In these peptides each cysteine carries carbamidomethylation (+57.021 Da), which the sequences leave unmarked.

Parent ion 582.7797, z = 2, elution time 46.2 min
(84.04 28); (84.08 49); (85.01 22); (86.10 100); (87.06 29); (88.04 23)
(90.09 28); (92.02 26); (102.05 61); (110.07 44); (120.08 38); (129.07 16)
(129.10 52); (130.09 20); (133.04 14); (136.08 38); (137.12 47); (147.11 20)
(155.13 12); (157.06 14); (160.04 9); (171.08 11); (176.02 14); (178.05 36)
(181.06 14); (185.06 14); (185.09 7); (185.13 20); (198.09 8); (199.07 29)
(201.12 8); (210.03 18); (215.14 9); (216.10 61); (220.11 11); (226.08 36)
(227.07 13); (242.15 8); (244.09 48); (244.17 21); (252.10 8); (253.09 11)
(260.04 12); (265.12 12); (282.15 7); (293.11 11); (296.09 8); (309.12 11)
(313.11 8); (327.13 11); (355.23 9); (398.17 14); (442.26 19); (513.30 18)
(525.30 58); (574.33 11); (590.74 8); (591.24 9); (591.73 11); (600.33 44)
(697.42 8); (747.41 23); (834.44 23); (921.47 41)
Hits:
- NESSFSASLGR[Label:13C(6)15N(4)] (99%)
PTMs: a heavy SILAC label on R11
Elemental formula: C41[13C]6H75N11[15N]4O19
Calculated monoisotopic mass: 1163.5446 Da
Precursor error: +0.2 ppm
Intensity explained: 43%
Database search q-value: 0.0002
Protein's organism: Homo sapiens
Precursor neutral mass: 1163.545 Da
Residues the ladder does not order: N1-E2
Assigned peaks: immonium E-H2O = 84.04, immonium L/I = 86.10, a1 = 87.06, immonium E = 102.05, immonium F = 120.08, y1 = 185.13, a2 = 216.10, b2-H2O = 226.08, b2-NH3 = 227.07, y2 = 242.15, b2 = 244.09, b3-H2O = 313.11, y3 = 355.23, y4 = 442.26, y5 = 513.30, y6 = 600.33, y7 = 747.41, y8 = 834.44, y9 = 921.47

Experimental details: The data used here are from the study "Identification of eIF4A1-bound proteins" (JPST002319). Derived from Homo sapiens. SILAC labelling (light naive, heavy SBP-eIF4A1); streptavidin pulldown from lysates; pulldowns pooled; LC-MS/MS on Q Exactive. Conditions of this sample: strain: HEK293; material: cells; extract: streptavidin pulldown; silac mix: light naive cells vs heavy SBP-tagged eIF4A1-expressing cells. For digestion, trypsin was used. Spectra from Q Exactive.